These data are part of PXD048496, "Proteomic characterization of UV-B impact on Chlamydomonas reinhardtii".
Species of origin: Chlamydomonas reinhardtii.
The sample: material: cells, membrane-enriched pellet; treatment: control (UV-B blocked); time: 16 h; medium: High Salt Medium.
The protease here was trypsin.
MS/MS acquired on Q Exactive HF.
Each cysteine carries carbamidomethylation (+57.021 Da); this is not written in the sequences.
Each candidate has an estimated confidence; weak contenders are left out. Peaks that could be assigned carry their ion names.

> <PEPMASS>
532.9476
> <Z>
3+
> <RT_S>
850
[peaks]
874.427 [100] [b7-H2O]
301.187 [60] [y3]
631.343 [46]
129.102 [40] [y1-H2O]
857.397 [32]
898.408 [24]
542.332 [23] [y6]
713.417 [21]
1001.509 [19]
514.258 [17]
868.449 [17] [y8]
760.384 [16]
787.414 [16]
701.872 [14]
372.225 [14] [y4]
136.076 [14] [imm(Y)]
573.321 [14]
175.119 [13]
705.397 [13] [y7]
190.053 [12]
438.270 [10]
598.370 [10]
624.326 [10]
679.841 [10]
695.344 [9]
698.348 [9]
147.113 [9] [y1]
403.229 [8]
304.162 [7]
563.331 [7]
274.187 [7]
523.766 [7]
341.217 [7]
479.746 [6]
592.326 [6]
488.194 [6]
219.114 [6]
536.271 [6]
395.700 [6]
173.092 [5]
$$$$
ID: LKDEKDYYGLAPGK, probability 90%
Modifications: none | Precursor mass error: +0.9 ppm | Bonds covered: 6 of 13 | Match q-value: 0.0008 | Organism: Chlamydomonas reinhardtii | Neutral mass: 1595.821 Da | Order taken from the database: L1-D6, G9-L10, P12-G13